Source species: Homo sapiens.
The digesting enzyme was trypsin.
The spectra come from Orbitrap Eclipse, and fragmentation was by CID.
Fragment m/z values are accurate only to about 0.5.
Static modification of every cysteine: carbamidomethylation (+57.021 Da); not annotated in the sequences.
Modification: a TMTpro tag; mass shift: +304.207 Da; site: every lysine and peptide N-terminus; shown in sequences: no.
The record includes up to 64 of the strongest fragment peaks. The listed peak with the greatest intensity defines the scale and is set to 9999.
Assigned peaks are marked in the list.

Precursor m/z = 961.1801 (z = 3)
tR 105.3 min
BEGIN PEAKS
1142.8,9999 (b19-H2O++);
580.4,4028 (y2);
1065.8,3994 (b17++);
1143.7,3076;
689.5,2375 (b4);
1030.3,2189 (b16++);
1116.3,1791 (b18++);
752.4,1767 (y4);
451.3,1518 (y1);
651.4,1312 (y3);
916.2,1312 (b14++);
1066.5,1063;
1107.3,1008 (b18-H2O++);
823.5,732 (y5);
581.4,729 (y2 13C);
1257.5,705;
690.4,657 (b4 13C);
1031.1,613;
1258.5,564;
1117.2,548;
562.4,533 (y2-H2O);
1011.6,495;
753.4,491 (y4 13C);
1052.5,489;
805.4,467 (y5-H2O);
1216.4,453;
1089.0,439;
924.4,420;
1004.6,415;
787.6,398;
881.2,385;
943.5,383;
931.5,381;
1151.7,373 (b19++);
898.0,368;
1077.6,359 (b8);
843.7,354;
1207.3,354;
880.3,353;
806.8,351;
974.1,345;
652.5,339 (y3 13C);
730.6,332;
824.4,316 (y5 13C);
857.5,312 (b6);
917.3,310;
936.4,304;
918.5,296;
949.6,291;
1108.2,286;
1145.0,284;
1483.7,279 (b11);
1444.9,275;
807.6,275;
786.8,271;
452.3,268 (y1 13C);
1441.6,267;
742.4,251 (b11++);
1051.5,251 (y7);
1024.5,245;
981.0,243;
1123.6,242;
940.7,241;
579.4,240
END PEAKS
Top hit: LTGIPAGYCFVEFADLATAEK
Conf.: 99%
Other possibilities: n/a
Chemical formula: C120[13C]14H207N25[15N]4O38S
Precursor mass error: -1.5 ppm
Bonds covered: 10 of 20
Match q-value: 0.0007
Protein's organism: Homo sapiens
Neutral mass: 2880.518 Da
Order taken from the database: L1-I4, P5-A6, G7-Y8, C9-V11, E12-A14, D15-L16